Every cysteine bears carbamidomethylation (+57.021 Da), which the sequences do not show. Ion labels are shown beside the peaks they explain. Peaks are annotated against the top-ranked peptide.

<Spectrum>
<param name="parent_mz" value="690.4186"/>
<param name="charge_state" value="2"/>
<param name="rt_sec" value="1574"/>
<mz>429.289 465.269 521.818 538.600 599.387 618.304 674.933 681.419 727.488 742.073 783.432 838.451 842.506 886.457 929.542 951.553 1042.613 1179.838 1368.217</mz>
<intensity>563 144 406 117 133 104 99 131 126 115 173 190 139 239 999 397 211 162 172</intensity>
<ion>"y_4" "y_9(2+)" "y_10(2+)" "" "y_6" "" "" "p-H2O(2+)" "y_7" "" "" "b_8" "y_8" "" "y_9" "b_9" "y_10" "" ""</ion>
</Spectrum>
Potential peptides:
1. [-17.0265]-QLIISDKGLPGKK 99%
Modifications: cyclisation to pyroglutamate on the N-terminus; Formula: C63H110N16O18; Precursor mass error: +3.1 ppm; Share of listed intensity explained: 74%; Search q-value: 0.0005; Stretches of unproven order: Q1-I3, P10-K13

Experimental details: Source organism: Arabidopsis thaliana. Conditions of this sample: material: rosette leaf, StrepTactin affinity eluate. Digest: trypsin. The mass spectrometer used for acquisition was Q Exactive.